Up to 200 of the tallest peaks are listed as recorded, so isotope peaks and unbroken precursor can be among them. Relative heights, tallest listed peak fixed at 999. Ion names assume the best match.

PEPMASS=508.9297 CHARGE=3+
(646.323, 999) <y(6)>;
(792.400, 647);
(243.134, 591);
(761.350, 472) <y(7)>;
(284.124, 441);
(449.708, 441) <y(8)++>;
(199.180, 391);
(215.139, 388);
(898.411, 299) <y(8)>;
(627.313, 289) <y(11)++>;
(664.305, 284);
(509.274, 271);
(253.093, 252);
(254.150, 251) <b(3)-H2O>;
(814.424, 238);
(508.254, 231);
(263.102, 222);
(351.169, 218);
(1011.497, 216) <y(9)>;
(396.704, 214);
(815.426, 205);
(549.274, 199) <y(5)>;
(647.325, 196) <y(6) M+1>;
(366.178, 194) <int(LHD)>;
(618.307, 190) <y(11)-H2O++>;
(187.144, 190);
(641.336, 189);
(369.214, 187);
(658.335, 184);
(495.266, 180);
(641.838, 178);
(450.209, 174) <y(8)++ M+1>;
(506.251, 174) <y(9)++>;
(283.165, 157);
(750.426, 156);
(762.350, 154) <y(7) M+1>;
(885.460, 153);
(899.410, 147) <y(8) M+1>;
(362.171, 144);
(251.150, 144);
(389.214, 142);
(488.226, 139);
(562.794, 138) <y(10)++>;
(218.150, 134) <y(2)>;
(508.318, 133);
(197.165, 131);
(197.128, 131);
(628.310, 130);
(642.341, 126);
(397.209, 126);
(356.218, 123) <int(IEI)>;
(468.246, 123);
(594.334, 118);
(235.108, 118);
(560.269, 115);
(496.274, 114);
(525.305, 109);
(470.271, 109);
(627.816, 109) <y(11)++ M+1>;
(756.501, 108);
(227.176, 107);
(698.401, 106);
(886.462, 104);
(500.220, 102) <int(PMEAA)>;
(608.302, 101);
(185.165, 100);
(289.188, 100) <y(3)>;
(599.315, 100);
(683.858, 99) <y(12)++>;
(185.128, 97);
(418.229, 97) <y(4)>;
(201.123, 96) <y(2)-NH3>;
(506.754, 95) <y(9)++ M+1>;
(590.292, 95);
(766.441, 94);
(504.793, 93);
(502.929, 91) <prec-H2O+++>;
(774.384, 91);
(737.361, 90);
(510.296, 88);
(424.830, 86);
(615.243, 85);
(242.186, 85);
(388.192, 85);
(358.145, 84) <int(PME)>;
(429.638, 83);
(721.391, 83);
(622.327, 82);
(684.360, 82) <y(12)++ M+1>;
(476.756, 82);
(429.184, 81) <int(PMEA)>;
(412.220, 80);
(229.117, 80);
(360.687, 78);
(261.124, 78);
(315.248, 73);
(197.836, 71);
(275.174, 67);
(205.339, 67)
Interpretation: GTIEILHDPMEAAK
Estimated probability: 99%
Formula: C66H109N17O22S | Calculated mass: 1523.7654 Da | Backbone bonds with an ion: 11 of 13 | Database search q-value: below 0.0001 | Source protein: Ornithine carbamoyltransferase (argF, Q8KDE2) | Location: 214-227 | Species: Chlorobaculum tepidum
Apparently also in the isolation window: KLPADIAGVVAHGM(ox)K, 3+, precursor 508.29. Ions: 242.186 b(2) | 351.169 y(3) | 488.226 y(4) | 525.305 b(5) | 658.335 y(6) | 814.424 y(8) | 885.460 y(9)

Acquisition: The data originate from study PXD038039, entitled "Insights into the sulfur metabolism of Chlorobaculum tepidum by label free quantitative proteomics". The sample under study is from Chlorobaculum tepidum TLS. Conditions of this sample: material: whole cell lysate; time: 40 hours post incubation. The proteins had been digested by trypsin. These are HCD spectra.